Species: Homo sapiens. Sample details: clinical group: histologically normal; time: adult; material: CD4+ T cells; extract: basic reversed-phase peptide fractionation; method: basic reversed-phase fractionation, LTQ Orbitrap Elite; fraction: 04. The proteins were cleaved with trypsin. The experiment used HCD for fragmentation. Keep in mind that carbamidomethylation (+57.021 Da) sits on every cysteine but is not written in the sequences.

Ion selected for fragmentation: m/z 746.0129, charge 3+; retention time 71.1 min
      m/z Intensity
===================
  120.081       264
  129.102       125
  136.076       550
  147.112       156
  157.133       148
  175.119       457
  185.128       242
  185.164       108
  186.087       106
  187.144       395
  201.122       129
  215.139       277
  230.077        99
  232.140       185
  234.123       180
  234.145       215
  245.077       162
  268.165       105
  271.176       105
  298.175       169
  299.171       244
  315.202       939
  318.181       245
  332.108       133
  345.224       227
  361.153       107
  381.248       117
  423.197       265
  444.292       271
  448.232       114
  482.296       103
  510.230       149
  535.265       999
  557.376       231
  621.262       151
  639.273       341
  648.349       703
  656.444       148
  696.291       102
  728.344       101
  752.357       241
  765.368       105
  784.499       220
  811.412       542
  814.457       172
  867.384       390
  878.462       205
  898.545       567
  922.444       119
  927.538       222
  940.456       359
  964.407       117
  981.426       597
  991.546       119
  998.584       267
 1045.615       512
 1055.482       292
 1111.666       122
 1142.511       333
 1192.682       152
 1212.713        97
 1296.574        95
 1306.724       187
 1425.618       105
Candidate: (+43.01)-ELHSELDNLSDEYLSCLR, probability 0.99
PTMs: carbamylation on the N-terminus; Error: +2.5 ppm; Backbone bonds with an ion: 14 of 17; Protein: TRAF3-interacting JNK-activating modulator (TRAF3IP3, Q9Y228); Taxon: Homo sapiens; Residues whose order the peaks leave open: E1-H3, C16-L17
Fragment ions: y1 = 175.119 | y3 = 448.232 | y4 = 535.265 | y5 = 648.349 | y6 = 811.412 | y7 = 940.456 | y8 = 1055.482 | y9 = 1142.511 | b3 = 423.197 | b4 = 510.230 | b5 = 639.273 | b6 = 752.357 | b7 = 867.384 | b8 = 981.426 | b11 = 1296.574 | b12 = 1425.618 | y2-NH3 = 271.176 | y7-H2O = 922.444 | b5-H2O = 621.262 | b8-NH3 = 964.407 | internal-LS = 201.122 | internal-DN = 230.077 | internal-DE = 245.077 | internal-SDE = 332.108 | internal-LSC = 361.153 | imm Y = 136.076